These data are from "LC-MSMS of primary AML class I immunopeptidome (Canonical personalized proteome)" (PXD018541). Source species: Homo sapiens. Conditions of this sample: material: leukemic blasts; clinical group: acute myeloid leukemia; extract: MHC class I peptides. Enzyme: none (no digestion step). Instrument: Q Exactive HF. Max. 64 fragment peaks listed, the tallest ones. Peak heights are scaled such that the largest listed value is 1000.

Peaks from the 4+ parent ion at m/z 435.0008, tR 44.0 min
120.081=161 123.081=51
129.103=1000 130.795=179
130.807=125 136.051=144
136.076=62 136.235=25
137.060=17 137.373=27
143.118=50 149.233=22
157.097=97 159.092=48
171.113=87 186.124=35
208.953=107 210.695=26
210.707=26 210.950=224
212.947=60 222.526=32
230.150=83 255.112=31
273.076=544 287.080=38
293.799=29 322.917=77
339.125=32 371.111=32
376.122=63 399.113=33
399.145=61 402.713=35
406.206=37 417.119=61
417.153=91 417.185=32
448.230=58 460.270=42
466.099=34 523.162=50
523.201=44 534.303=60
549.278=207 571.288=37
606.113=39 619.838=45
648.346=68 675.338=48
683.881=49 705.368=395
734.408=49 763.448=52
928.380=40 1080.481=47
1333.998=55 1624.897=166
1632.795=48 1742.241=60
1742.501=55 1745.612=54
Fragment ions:
448.230 → y3 +SRW
549.278 → y4 +T
648.346 → y5 +V
705.368 → y6 +G
619.838 → y11++
683.881 → y12++ +K
734.408 → y13++ +T
171.113 → b2 +IG
143.118 → a2
136.076 → Y immonium
159.092 → W immonium
Ranking:
#1 IGVTKGKGYKGVTSRW | 99%
PTMs: none
Calculated mass: 1735.9733 Da
Precursor error: +0.4 ppm
Share of listed intensity explained: 20%
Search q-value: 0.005
Taxon: Homo sapiens